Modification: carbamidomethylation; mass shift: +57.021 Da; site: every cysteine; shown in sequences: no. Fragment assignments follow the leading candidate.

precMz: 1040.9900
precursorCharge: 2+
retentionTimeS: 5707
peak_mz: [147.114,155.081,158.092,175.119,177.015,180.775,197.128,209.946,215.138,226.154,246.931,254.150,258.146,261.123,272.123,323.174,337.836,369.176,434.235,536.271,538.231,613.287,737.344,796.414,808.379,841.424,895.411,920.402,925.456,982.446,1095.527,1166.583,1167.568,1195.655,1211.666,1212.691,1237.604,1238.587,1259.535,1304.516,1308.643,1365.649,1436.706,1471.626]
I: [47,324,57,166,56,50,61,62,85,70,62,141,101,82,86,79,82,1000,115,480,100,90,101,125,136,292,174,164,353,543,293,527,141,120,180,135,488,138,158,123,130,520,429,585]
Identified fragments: 158.092 = y1-17, 175.119 = y1, 258.146 = b3, 434.235 = y4, 737.344 = y7, 808.379 = y8, 895.411 = y9, 982.446 = y10, 1095.527 = y11, 1166.583 = y12, 1237.604 = y13, 1308.643 = y14, 1365.649 = y15, 1436.706 = y16
Matches:
  SGLGDSGAAGAAALSSASSETGTR (99%)
Modifications: none; Elemental formula: C81H137N27O37; Precursor error: -0.7 ppm; Backbone bonds with an ion: 13 of 23; Organism: Homo sapiens; Observed mass: 2079.965 Da

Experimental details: Taxon: Homo sapiens. Sample details: material: colon mucosa biopsy (sigmoid); clinical group: ulcerative colitis (non-inflamed tissue); method: nanoLC C18, Q Exactive Plus, positive DDA, label-free. Method used for fragmentation: HCD.